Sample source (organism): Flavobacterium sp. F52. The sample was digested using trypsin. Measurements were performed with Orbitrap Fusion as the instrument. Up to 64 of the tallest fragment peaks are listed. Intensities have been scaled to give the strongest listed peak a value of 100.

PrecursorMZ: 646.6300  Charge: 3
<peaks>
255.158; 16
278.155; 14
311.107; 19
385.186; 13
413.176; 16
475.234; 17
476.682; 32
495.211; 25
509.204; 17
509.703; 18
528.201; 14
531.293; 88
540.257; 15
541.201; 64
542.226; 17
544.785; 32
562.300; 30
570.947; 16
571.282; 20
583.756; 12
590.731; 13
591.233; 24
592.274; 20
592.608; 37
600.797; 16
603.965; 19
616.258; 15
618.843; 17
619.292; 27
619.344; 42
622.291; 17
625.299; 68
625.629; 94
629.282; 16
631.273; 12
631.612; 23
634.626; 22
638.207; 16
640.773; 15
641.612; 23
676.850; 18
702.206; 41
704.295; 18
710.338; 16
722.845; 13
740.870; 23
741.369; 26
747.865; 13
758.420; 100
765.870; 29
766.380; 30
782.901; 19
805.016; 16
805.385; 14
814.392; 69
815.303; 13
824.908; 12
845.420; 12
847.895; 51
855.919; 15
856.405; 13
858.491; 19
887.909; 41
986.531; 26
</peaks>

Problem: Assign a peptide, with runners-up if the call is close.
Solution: YM(ox)M(ox)EDIHEVGGIPGVMK
Reliability: almost certain
Next best: none

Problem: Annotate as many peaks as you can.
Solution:
758.420,y8
625.629,precursor-CH4SO+++ isotope
531.293,y5
814.392,y15++
625.299,precursor-CH4SO+++
541.201,b8++
887.909,y16++
702.206,b5
592.608,y16+++ isotope
476.682,b7++
562.300,y11++
986.531,y10
741.369,y14++ isotope
740.870,y14++
592.274,y16+++
311.107,b2
704.295,b12++
618.843,y12++
638.207,b5-CH4SO
805.385,y15-H2O++
278.155,y2
590.731,b9++
815.303,b6